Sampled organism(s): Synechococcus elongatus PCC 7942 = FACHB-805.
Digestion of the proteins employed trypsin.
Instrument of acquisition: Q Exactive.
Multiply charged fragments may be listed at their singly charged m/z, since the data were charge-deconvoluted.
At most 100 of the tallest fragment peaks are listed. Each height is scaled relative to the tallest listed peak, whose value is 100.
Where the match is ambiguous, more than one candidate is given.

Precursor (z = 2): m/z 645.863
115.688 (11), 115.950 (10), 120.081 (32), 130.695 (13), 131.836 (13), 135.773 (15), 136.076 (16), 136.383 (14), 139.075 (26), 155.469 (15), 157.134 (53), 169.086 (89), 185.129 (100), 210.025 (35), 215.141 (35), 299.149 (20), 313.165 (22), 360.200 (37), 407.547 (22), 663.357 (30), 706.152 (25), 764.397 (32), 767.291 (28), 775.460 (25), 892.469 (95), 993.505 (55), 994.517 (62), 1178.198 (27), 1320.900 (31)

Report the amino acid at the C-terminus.
R = arginine.

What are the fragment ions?
120.08,F immonium
157.13,a2
185.13,b2
215.14,internal IT
360.20,y3
663.36,y6
764.40,y7
892.47,y9
993.51,y10

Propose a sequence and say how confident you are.
IAITGATGFVGQR (99%)

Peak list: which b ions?
b2.

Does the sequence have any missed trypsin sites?
None present.